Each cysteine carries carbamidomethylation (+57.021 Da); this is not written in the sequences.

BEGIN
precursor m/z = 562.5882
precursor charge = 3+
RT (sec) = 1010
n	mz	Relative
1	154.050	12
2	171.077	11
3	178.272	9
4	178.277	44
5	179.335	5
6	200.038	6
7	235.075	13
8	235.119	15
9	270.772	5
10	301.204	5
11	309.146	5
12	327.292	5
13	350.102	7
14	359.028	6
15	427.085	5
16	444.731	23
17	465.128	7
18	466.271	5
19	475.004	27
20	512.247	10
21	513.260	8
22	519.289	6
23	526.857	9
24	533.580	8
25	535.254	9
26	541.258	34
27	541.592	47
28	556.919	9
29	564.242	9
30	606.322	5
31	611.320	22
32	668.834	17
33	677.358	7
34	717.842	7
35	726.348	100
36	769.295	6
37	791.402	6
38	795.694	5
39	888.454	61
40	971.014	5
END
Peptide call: SM(ox)DDVPHPNASAVSSR
Conf.: very high
Alternatives: none in contention
Elemental formula: C67H108N22O27S
Calculated monoisotopic mass: 1684.7475 Da
Explained intensity: 68%
Cleavages seen: 10 of 15
Precursor neutral mass: 1684.743 Da
Termini: one end was not made by the enzyme
Labelled peaks: {"171.077": "b2-CH4SO+", "235.075": "b2+", "235.119": "internal PH", "350.102": "b3+", "444.731": "y9++", "465.128": "b4+", "513.260": "y10++", "519.289": "y5+", "533.580": "y15+++", "541.258": "p-CH4SO+++", "541.592": "p-CH4SO+++ 13C", "556.919": "p-NH3+++", "606.322": "y6+", "611.320": "y12++", "668.834": "y13++", "677.358": "y7+", "726.348": "y14++", "791.402": "y8+", "888.454": "y9+"}

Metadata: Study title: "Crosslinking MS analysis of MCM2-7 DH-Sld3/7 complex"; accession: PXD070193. Derived from Saccharomyces cerevisiae. Recorded for this sample: run type: fraction series; material: purified MCM2-7 double hexamer-Sld3/Sld7 protein complex; treatment: BS3 crosslinking; dose: 5 mM BS3; extract: tryptic peptides, size exclusion enriched crosslinked peptides; fraction: SEC fraction 8. Cleavage enzyme: trypsin. Spectrometer: Orbitrap Fusion Lumos.